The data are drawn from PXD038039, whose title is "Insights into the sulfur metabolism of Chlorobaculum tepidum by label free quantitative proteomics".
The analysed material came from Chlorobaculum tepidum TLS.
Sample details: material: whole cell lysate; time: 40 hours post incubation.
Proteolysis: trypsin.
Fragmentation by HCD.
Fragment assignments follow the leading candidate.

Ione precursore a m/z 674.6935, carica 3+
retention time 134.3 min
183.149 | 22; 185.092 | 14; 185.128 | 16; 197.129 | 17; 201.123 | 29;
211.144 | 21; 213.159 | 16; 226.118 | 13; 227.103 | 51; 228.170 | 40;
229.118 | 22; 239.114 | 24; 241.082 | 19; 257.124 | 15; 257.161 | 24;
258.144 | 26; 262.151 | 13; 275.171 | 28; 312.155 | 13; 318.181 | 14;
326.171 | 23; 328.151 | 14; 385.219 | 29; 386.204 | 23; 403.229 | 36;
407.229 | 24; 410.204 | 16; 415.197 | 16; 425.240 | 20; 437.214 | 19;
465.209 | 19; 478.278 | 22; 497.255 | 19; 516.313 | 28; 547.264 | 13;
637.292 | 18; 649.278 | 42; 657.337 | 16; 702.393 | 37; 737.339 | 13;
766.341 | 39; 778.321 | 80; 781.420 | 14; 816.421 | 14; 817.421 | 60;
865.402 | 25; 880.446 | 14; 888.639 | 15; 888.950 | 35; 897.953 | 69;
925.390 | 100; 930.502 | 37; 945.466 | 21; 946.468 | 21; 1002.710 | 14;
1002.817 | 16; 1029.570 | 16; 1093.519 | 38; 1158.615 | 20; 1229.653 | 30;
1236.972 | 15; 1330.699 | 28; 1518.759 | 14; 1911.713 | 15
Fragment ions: 275.171 -> y2; 403.229 -> y3; 516.313 -> y4; 702.393 -> y5; 817.421 -> y6; 930.502 -> y7; 1029.570 -> y8; 1158.615 -> y9; 1229.653 -> y10; 1330.699 -> y11; 897.953 -> y15^2; 228.170 -> b2; 497.255 -> b9^2; 257.161 -> y2-18; 258.144 -> y2-17; 385.219 -> y3-18; 386.204 -> y3-17; 657.337 -> y11-17^2; 888.950 -> y15-18^2; 211.144 -> b2-17; 328.151 -> int(PET); 415.197 -> int(LDW); 465.209 -> int(PETH); 637.292 -> int(PETHTA)
Best hit: VKPETHTAEVLDWLQQK
P(correct): 0.99
Elemental formula: C91H144N24O28 | Mass error: +0.2 ppm | Intensity explained: 42% | Bonds covered: 11 of 16 | Protein: thioredoxin-dependent peroxiredoxin (bcp-1, Q8KEM5) | Protein's organism: Chlorobaculum tepidum | Stretches of unproven order: V1-K2, P3-H6, Q16-K17